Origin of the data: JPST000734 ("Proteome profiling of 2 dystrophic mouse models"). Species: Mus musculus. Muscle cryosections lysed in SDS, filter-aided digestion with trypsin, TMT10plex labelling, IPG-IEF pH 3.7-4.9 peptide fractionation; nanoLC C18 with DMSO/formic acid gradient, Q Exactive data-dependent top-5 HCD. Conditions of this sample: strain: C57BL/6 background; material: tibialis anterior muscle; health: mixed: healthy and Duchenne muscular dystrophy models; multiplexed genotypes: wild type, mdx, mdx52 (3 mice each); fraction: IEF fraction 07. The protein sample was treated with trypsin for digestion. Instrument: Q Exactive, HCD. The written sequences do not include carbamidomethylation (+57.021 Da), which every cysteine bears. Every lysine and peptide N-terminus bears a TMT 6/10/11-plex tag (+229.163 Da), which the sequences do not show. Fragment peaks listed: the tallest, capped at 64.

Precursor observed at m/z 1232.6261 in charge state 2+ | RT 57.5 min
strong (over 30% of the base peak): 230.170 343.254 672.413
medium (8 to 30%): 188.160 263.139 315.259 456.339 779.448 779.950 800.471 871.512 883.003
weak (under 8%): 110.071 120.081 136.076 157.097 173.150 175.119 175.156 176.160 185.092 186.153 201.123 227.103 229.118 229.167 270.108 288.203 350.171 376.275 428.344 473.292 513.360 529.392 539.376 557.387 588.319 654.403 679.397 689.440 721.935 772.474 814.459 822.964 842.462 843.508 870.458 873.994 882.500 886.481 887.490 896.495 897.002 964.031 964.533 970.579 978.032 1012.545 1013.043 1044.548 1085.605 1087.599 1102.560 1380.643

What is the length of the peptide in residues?
17 residues long.

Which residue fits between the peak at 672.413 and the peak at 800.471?
The observed gap, 128.058, agrees with the residue mass of glutamine (Q), 128.059.

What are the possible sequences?
1. LLTDQAVDKDSFYCSPF (99%)

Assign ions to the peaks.
immonium F at 120.08; immonium Y at 136.08; SP-CO internal at 157.10; SP internal at 185.09; tag ion at 230.17; y(2) at 263.14; a(1) at 315.26; b(1) at 343.25; y(3) at 350.17; a(2) at 428.34; b(2) at 456.34; DK internal at 473.29; a(3) at 529.39; b(3)-H2O at 539.38; b(3) at 557.39; DKD internal at 588.32; b(4)-H2O at 654.40; b(4) at 672.41; b(9)++ at 721.94; a(5) at 772.47; b(10)++ at 779.45; b(10)++ M+1 at 779.95; b(5) at 800.47; b(11)-NH3++ at 814.46; b(11)++ at 822.96; b(6) at 871.51; b(12)-H2O++ at 887.49; b(12)++ at 896.50; b(12)++ M+1 at 897.00; b(7) at 970.58; b(13)++ at 978.03; b(8) at 1085.61

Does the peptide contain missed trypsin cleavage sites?
1, namely after K9.

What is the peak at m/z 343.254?
For m/z 343.254, the assignment is b(1): the first residue (L), charge 1+.

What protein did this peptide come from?
Pregnancy zone protein (Pzp, Q61838), residues 73 to 89 (other genes whose proteins hold it: 1).